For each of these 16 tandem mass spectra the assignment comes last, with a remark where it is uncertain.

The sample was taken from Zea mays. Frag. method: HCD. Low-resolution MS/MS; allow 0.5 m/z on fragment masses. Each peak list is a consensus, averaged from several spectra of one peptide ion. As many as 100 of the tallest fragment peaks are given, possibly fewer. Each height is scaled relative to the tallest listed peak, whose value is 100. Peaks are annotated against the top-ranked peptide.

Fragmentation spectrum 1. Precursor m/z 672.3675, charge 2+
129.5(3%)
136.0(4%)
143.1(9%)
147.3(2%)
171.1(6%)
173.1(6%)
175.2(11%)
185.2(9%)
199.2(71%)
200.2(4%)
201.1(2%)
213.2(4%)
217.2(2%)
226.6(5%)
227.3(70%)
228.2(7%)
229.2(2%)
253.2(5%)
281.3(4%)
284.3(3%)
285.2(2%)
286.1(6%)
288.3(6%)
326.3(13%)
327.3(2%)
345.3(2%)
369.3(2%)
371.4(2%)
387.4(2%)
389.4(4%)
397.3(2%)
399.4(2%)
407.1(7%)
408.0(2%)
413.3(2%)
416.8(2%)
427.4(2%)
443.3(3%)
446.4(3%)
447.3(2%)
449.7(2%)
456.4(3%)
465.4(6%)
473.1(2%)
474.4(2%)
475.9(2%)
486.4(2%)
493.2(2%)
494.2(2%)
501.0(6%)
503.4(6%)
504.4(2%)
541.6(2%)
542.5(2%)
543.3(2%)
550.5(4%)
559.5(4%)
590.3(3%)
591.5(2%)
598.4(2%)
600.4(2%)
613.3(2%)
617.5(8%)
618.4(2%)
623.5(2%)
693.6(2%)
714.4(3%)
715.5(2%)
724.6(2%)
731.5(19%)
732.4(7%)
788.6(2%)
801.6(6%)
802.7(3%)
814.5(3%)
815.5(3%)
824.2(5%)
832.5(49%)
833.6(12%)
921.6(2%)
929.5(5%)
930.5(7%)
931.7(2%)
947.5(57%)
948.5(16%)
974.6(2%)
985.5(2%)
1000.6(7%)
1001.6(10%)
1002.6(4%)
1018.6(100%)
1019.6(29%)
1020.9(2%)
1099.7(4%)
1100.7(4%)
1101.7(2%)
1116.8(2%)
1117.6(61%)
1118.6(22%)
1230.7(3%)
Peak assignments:
y1	175.2
y2	288.3
y3	389.4
y4	503.4
y5	617.5
y6	731.5
y7	832.5
y8	947.5
y9	1018.6
y10	1117.6
y11	1230.7
b2	227.3
b3	326.3
b4	397.3
y4-17	486.4
y5-17	600.4
y6-17	714.4
y7-18	814.5
y7-17	815.5
y8-18	929.5
y8-17	930.5
y9-18	1000.6
y9-17	1001.6
y10-18	1099.7
a2	199.2
a4	369.3
y4+i	504.4
y5+i	618.4
y6+i	732.4
y7+i	833.6
y8-17+i	931.7
y8+i	948.5
y9-17+i	1002.6
y9+i	1019.6
y10+i	1118.6
Call: LLVADTNNNTIR 0.99
PTMs: none | Bonds covered: 11 of 11

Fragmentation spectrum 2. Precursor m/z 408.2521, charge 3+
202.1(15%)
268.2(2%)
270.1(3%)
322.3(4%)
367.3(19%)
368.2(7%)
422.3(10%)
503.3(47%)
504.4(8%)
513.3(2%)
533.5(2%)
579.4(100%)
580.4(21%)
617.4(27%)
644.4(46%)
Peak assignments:
y5	579.4
b6	644.4
y3-18	367.3
b5-18	513.3
y5+i	580.4
Call: RAVFGLPPLRP 0.60

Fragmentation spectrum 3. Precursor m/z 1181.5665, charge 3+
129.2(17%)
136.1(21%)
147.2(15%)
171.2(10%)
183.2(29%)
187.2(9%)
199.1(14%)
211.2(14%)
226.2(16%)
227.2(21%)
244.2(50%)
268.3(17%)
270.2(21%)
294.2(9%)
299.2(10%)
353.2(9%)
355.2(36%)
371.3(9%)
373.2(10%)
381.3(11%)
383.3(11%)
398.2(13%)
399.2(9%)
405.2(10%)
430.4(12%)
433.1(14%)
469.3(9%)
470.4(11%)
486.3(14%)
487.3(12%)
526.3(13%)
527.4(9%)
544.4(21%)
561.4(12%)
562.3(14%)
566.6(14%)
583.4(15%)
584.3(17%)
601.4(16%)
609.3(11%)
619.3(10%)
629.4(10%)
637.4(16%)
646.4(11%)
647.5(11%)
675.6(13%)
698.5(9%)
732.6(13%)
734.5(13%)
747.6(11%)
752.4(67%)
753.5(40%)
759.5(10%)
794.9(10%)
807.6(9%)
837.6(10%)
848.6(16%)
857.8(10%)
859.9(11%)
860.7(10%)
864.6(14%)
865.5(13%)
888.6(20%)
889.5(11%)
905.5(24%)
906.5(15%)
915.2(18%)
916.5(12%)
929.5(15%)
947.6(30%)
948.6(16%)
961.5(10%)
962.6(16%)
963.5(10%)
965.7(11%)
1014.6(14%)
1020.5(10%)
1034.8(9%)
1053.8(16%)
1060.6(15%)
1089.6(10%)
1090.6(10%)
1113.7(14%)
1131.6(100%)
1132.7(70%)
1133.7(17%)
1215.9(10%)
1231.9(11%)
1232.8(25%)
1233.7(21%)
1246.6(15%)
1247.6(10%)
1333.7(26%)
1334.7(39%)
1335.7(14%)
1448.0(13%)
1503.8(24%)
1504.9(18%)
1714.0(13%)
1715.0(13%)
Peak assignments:
y1	147.2
y2	244.2
y3	373.2
y3(2+)	187.2
y4	486.3
y7	747.6
y8	848.6
y9	905.5
y11	1131.6
y12	1246.6
y13	1333.7
y15	1503.8
y15(2+)	752.4
y17	1714.0
y17(2+)	857.8
y18(2+)	915.2
b7	807.6
b19(2+)	1020.5
y1-18	129.2
y2-18	226.2
y2-17	227.2
y3-18	355.2
y4-17	469.3
y9-17	888.6
y11-18	1113.7
b2-17	199.1
b5-17	562.3
b10-18	1060.6
Imm-Y	136.1
y9-17+i	889.5
y9+i	906.5
y11+i	1132.7
y12+i	1247.6
y15+i	1504.9
y17+i	1715.0
Call: QSLSYLDGTLPGDYGFDPLGLSDPEGTGGFIEPK 0.99
PTMs: none | Bonds covered: 14 of 33

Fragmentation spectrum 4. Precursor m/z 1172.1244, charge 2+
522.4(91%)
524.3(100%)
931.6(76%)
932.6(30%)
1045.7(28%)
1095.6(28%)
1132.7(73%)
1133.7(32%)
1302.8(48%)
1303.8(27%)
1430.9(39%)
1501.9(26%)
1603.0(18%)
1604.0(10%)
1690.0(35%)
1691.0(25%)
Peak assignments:
y4	522.4
y8	931.6
y9	1045.7
y10	1132.7
y12	1302.8
y13	1430.9
y14	1501.9
y15	1603.0
y16	1690.0
b5-17	524.3
b11-17	1095.6
y8+i	932.6
y10+i	1133.7
y12+i	1303.8
y15+i	1604.0
y16+i	1691.0
Call: QSPIDISTAQAVSNPALQPLHR 0.90
PTMs: none | Bonds covered: 9 of 21

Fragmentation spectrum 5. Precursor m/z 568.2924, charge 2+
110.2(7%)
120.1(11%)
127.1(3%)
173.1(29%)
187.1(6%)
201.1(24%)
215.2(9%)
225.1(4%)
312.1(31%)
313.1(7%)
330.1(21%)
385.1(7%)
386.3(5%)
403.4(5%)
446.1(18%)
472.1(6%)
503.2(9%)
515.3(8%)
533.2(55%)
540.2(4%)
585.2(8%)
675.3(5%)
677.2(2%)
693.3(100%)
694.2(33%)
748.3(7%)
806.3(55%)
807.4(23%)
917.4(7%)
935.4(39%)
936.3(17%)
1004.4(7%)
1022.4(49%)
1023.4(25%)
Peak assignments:
y4	446.1
y5	533.2
y6	693.3
y7	806.3
y8	935.4
y9	1022.4
b2	201.1
b3	330.1
y5-18	515.3
y6-18	675.3
y8-18	917.4
y9-18	1004.4
b3-18	312.1
b5-18	585.2
a2	173.1
y9-18(2+) or y9-17(2+)	503.2
y6+i	694.2
y7+i	807.4
y8+i	936.3
y9+i	1023.4
Call: LSELC[+57.0215]SSIAR 0.99
PTMs: carbamidomethylation on C5 | Bonds covered: 6 of 9

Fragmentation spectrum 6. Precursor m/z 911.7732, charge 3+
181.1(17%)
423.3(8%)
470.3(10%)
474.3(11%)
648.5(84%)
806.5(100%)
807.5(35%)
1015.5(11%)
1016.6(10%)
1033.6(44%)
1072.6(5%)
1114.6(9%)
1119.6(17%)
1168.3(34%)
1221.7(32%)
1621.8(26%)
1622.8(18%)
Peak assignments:
y3	423.3
y5	648.5
y7	806.5
y9	1033.6
y11	1221.7
y15	1621.8
y21(2+)	1168.3
y9-18	1015.5
b2-18	181.1
a5	470.3
y7+i	807.5
y15+i	1622.8
Call: PTSIVSYNHLGNNDGMNLSAPQTFR 0.90
PTMs: none | Bonds covered: 7 of 24

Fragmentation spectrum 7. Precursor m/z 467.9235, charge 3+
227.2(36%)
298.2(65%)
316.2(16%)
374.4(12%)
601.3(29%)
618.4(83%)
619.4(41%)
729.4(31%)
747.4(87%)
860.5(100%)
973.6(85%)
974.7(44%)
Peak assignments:
y5	618.4
y6	747.4
y6(2+)	374.4
y7	860.5
y8	973.6
b3	316.2
y5-17	601.3
b2-18	227.2
b3-18	298.2
y5+i	619.4
y8+i	974.7
Call: MLAILLEHYNGK 0.90
PTMs: none | Bonds covered: 5 of 11

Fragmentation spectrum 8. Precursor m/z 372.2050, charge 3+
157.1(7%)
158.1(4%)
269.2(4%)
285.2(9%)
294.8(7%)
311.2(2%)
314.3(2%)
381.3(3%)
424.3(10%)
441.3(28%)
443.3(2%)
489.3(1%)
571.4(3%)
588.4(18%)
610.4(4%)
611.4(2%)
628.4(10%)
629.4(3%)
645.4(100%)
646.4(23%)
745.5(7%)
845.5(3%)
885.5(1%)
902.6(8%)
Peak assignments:
y3	441.3
y4	588.4
y4(2+)	294.8
y5	645.4
y7	845.5
y8	902.6
y1-18	157.1
y3-17	424.3
y4-17	571.4
y5-17	628.4
y5-18(2+)	314.3
y5-17+i	629.4
y5+i	646.4
Call: LVGTVGFHER 0.99
PTMs: none | Bonds covered: 5 of 9

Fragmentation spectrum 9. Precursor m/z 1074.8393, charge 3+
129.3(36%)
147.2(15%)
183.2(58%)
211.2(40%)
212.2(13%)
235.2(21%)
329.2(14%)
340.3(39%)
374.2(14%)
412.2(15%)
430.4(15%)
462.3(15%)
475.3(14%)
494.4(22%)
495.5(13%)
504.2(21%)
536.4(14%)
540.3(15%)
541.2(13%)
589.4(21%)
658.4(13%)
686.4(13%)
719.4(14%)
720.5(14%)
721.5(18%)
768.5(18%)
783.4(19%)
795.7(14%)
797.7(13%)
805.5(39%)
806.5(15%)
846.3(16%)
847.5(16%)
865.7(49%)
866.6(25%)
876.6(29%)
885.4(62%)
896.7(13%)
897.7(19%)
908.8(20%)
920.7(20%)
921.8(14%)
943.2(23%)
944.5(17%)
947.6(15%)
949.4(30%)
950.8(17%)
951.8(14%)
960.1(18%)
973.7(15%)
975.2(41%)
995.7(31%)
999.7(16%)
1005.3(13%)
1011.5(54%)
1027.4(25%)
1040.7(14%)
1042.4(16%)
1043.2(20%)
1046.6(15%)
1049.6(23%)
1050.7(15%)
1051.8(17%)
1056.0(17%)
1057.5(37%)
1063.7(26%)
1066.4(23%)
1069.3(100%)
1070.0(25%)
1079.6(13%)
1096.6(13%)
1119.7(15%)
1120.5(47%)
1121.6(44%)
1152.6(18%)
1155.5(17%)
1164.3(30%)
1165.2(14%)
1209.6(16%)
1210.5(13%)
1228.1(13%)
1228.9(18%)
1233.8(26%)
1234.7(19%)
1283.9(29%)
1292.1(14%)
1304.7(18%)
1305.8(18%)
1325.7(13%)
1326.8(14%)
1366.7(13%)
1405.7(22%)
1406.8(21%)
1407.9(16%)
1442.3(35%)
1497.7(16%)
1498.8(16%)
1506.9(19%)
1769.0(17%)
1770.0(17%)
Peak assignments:
y1	147.2
y3	374.2
y5	589.4
y7	805.5
y9	1049.6
y10	1120.5
y11	1233.8
y12	1304.7
y13	1405.7
y16	1769.0
y18(2+)	999.7
y21(2+)	1164.3
y22(2+)	1228.1
y23(2+)	1292.1
y26(2+)	1442.3
y27(2+)	1506.9
b2	211.2
b3	340.3
b10	1096.6
b17(2+)	960.1
b18(2+)	995.7
b22(2+)	1209.6
a2	183.2
parent-18(3+)	1069.3
y7+i	806.5
y9+i	1050.7
y11+i	1234.7
y12+i	1305.8
y13+i	1406.8
y16+i	1770.0
Call: PLEGNEQQAEQ[+0.9840]TKPHETAIAEDSENTNLK 0.75 / PLEGNEQQAEQTKPHETAIAEDSEN[+0.9840]TNLK 0.15 / PLEGNEQQ[+0.9840]AEQTKPHETAIAEDSENTNLK 0.10
The site of the modification is ambiguous.

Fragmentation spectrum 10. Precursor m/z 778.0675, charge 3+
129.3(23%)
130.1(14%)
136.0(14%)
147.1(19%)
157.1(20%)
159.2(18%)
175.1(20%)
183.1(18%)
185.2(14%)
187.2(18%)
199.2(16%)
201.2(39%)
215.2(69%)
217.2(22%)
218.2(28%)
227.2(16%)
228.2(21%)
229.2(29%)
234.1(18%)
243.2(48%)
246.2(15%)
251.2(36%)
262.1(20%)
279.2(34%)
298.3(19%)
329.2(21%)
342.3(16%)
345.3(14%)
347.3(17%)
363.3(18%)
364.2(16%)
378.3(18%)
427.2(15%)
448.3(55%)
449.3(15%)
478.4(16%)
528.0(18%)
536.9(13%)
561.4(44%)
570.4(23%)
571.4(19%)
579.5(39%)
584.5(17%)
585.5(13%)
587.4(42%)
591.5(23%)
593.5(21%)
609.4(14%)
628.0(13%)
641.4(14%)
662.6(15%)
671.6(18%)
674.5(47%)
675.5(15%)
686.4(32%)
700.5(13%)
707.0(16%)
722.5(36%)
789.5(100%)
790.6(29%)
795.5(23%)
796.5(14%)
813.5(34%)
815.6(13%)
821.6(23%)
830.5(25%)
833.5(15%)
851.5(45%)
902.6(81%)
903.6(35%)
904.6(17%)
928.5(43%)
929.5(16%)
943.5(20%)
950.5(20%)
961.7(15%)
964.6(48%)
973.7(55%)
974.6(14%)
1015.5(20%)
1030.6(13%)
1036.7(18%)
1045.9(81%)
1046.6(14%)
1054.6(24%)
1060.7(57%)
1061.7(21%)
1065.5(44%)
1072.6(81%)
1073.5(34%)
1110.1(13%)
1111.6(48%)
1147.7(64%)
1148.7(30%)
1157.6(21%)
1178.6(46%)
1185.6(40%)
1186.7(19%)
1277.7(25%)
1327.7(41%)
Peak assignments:
y1	147.1
y2	218.2
y3	347.3
y4	448.3
y5	561.4
y6	674.5
y7	789.5
y8	902.6
y9	973.7
y10	1060.7
y11	1147.7
y20(2+)	1045.9
y21(2+)	1110.1
b2	243.2
b5	587.4
b7	813.5
b8	928.5
b9	1015.5
b10	1072.6
b10(2+)	536.9
b11	1185.6
b11(2+)	593.5
y3-18	329.2
b10-18	1054.6
b11-18(2+)	584.5
b12-18(2+)	628.0
b13-18(2+)	671.6
b14-18(2+)	707.0
a2	215.2
y4+i	449.3
y6+i	675.5
y7+i	790.6
y8+i	903.6
b8+i	929.5
y9+i	974.6
y10+i	1061.7
b10+i	1073.5
y11+i	1148.7
b11+i	1186.7
Call: LETSRPEN[+0.9840]SGLSSALDLLTEAK 0.99
PTMs: deamidation on N8 | Bonds covered: 18 of 21

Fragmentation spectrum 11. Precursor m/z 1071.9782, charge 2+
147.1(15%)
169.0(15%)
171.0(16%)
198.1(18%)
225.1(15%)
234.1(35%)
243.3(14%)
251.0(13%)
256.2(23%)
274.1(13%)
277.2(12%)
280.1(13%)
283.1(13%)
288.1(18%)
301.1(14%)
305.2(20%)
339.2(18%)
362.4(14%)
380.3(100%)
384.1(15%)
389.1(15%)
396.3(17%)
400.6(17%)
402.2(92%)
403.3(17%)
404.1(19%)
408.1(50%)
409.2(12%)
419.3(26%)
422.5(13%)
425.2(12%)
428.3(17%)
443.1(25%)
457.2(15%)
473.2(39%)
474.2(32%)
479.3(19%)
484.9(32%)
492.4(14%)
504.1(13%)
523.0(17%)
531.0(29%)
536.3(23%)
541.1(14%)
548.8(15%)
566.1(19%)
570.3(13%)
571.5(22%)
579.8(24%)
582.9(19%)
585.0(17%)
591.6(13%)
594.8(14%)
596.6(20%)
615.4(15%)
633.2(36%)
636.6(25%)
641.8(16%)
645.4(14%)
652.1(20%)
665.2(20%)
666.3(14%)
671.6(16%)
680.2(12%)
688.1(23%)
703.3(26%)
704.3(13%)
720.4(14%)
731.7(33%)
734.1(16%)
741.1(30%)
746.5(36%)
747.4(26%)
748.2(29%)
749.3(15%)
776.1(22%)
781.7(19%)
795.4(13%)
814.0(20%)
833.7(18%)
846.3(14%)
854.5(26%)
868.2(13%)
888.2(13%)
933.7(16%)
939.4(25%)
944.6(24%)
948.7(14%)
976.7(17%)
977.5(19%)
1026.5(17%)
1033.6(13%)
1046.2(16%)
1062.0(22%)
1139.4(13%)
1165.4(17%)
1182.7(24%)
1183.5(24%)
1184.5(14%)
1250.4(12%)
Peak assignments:
y1	147.1
y2	234.1
y3	305.2
y4	402.2
y5	473.2
y7	645.4
y8	746.5
y11	1182.7
y6-18	570.3
b2-18	225.1
b4-98	425.2
b5-18	633.2
b6-17	748.2
y4+i	403.3
b6-17+i	749.3
Call: QNS[+79.9663]LQNPVSYWTGDAPASK 0.99
PTMs: phosphorylation on S3 | Bonds covered: 8 of 18

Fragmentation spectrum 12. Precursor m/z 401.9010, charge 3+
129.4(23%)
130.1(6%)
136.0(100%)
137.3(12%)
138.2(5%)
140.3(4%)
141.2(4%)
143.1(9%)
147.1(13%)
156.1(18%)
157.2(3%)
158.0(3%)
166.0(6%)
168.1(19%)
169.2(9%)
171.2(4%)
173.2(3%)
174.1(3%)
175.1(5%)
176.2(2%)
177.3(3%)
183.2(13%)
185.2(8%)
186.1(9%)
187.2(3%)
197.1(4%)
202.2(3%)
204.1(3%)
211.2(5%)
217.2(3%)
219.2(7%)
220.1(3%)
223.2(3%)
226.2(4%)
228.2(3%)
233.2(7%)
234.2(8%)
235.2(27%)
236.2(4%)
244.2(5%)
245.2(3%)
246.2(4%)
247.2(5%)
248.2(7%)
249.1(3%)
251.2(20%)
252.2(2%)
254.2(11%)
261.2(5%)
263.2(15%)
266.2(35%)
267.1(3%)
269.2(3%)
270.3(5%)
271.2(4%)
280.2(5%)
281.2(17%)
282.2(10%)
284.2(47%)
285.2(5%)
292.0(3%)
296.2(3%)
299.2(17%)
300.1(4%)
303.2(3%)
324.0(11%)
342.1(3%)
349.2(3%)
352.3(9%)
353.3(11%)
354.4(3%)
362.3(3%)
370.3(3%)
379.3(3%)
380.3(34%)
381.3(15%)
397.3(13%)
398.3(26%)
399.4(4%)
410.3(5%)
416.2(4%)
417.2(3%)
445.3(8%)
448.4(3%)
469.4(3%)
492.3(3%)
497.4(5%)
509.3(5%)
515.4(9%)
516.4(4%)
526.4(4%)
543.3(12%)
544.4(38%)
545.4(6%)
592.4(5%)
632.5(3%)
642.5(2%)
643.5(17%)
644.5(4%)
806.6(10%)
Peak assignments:
y1	147.1
y2	284.2
y3	397.3
y4	544.4
y5	643.5
y6	806.6
b2	186.1
b3	299.2
b4	398.3
y2-18	266.2
b2-18	168.1
b5-18	543.3
b3-18 or b5(2+)	281.2
b4-18 or y3-17	380.3
Imm-Y	136.0
b4+i	399.4
y4+i	545.4
y5+i	644.5
Call: QGIVYVFIHK 0.99
PTMs: none | Bonds covered: 8 of 9

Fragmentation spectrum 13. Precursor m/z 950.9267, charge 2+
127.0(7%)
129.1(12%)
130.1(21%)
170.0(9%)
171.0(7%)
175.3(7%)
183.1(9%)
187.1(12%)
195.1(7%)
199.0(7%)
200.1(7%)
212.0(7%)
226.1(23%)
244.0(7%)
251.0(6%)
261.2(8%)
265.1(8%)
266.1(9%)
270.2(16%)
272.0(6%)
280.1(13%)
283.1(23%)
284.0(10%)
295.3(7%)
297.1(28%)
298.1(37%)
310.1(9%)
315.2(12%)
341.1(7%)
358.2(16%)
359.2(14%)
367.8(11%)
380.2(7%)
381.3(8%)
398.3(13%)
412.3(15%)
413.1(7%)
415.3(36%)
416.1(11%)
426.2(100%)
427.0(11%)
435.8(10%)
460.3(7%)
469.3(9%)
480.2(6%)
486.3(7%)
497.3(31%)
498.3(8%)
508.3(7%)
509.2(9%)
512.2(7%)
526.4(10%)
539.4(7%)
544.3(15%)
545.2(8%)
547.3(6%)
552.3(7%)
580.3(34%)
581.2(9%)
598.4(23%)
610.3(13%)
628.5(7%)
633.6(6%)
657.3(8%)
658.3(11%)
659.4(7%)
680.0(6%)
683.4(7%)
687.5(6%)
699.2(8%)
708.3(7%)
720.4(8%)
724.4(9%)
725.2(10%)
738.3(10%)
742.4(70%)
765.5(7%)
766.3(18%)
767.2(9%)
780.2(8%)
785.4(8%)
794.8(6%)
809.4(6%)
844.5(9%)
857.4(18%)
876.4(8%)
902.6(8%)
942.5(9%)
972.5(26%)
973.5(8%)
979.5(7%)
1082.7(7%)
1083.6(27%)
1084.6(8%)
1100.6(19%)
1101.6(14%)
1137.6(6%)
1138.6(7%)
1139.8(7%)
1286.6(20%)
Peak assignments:
y2	261.2
y3	358.2
y5	544.3
y7	742.4
y8	857.4
y9	972.5
y10	1100.6
y11	1286.6
b2	315.2
y3-17	341.1
y4-17	398.3
y5-18	526.4
b2-18	297.1
b2-17	298.1
b3-17	426.2
b4-17	497.3
b5-17	598.4
a4	486.3
y4 or a3	415.3
b3-17+i	427.0
b4-17+i	498.3
y9+i	973.5
y10+i	1101.6
Call: QWQATWQDDPTEGPKN 0.99
PTMs: none | Bonds covered: 9 of 15

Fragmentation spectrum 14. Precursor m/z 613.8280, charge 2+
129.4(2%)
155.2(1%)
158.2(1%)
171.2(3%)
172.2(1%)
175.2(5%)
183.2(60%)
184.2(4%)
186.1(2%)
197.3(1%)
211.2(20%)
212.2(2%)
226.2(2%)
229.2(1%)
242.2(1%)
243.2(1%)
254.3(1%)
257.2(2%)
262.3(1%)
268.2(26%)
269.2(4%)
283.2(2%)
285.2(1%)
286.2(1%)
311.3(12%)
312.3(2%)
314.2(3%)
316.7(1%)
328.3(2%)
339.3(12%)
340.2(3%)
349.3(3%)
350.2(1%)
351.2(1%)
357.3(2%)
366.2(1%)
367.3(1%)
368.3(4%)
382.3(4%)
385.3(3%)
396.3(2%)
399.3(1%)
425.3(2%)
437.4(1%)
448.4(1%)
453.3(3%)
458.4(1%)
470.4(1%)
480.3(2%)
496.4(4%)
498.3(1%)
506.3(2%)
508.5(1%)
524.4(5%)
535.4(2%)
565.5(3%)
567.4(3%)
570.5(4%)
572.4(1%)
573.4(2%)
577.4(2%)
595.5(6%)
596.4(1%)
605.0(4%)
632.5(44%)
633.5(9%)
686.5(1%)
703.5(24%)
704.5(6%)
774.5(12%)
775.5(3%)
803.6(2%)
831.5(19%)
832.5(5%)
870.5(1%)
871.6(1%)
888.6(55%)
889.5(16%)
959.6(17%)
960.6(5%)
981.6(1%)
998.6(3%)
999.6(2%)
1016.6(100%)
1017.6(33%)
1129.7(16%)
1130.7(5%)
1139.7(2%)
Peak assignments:
y1	175.2
y3	349.3
y6	632.5
y7	703.5
y8	774.5
y9	831.5
y10	888.6
y11	959.6
y12	1016.6
y13	1129.7
y13(2+)	565.5
b2	211.2
b3	268.2
b4	339.3
b5	396.3
b6	453.3
b7	524.4
b8	595.5
y12-18	998.6
b8-18	577.4
a2	183.2
a4	311.3
a5	368.3
a7	496.4
a8	567.4
parent-18(2+)	605.0
y3+i	350.2
b8+i	596.4
y6+i	633.5
y7+i	704.5
y8+i	775.5
y9+i	832.5
y10+i	889.5
y11+i	960.6
y12+i	1017.6
y13+i	1130.7
Call: PLGAGGAAPSVSSR 0.99
PTMs: none | Bonds covered: 10 of 13

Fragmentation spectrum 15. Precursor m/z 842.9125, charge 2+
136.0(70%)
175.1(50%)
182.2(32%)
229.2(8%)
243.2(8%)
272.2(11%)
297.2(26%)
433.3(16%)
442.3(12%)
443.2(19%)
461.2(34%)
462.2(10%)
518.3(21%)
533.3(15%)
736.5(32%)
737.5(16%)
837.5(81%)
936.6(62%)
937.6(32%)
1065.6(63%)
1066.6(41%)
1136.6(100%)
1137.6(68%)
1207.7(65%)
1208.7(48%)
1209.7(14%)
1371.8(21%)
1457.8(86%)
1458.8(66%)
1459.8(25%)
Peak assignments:
y1	175.1
y4	518.3
y6	736.5
y7	837.5
y8	936.6
y9	1065.6
y9(2+)	533.3
y10	1136.6
y11	1207.7
y13	1457.8
y2-18	272.2
b3-18	297.2
b4-17	461.2
Imm-Y	136.0
b4-17+i	462.2
y6+i	737.5
y8+i	937.6
y9+i	1066.6
y10+i	1137.6
y11+i	1208.7
y13+i	1458.8
Call: QVSYAAEVTAFVEDR 0.99
PTMs: none | Bonds covered: 9 of 14

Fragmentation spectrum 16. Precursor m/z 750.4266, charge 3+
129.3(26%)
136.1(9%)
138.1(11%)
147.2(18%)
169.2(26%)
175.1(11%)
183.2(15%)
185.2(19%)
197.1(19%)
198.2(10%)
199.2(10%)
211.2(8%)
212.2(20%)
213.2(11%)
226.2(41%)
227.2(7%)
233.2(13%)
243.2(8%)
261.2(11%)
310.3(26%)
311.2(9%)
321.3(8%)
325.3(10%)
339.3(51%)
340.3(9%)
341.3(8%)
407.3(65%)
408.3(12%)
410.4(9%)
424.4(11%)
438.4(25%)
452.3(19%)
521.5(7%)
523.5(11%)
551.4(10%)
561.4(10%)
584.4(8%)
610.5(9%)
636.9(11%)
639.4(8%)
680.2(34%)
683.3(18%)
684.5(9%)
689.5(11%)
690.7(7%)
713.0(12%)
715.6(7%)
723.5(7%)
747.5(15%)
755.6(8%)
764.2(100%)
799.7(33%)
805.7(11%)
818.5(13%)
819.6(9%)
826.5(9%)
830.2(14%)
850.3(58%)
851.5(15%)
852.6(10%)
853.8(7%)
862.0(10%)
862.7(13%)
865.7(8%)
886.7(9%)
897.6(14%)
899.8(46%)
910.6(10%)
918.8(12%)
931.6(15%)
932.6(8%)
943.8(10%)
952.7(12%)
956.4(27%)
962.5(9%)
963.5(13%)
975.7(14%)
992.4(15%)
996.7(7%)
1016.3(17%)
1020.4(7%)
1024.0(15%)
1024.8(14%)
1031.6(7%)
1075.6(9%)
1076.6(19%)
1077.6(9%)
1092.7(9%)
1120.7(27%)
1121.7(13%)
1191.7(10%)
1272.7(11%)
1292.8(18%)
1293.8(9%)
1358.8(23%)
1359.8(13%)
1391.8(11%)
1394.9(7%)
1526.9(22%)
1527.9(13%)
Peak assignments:
y1	147.2
y2	310.3
y3	407.3
y13	1358.8
y13(2+)	680.2
y14(2+)	715.6
y15	1526.9
y15(2+)	764.2
y16(2+)	799.7
y17(2+)	850.3
y18(2+)	899.8
y19(2+)	956.4
y20(2+)	1020.4
b2	211.2
b3	339.3
b4	452.3
b5	551.4
b7	723.5
b11	1075.6
b13(2+)	610.5
b18(2+)	865.7
y6-17	689.5
b3-18	321.3
a2	183.2
a4	424.4
a5	523.5
Imm-Y	136.1
y3+i	408.3
y13+i	1359.8
y15+i	1527.9
Call: LPQLVTAPAPSSGRPASVLPYK 0.99
PTMs: none | Bonds covered: 14 of 21